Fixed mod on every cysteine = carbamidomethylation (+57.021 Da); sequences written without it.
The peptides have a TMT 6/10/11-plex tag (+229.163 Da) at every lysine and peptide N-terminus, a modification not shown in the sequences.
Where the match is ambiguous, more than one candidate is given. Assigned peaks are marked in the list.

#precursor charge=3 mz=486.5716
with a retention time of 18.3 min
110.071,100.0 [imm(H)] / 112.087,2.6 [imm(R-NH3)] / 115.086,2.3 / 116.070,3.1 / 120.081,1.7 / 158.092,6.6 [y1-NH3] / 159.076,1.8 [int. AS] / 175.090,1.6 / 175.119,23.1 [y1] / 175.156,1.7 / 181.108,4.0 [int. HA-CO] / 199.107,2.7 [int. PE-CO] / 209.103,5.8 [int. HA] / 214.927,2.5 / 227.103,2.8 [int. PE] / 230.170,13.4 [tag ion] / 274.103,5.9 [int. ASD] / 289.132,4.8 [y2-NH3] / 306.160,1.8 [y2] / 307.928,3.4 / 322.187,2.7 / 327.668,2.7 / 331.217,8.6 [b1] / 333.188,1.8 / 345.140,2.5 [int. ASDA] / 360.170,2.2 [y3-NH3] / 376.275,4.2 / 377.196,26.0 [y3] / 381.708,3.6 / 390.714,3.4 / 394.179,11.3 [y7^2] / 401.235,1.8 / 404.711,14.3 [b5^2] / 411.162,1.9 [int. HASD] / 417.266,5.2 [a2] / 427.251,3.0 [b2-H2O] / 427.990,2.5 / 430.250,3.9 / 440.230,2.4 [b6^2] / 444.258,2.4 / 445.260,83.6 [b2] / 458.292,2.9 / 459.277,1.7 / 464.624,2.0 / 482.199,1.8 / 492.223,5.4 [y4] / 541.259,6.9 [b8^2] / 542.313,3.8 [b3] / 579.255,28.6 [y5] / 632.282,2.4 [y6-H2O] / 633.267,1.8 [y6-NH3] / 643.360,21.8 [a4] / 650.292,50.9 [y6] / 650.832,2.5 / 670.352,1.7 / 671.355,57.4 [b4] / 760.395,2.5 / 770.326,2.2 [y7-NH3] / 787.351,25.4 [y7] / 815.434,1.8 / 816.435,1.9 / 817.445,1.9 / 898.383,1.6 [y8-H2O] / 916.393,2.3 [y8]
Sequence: TNPEHASDAMR
Confidence: almost certain
Modifications: only the fixed ones
Elemental formula: C56[13C]4H97N18[15N]O21S
Calculated mass: 1456.6932 Da
Error: -0.1 ppm
Explained intensity: 89%
Bond coverage: 10 of 10
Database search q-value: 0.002
Protein: RNA-binding protein 3 (Rbm3, O89086)
Location: 55-65
Order taken from the database: none

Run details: The sample material stems from Mus musculus. Experimental condition: strain: C57BL/6N; sex: male and female mixed in TMT set. The peptides come from proteins digested with trypsin. MS instrument: Orbitrap Exploris 240 | fragmentation: HCD.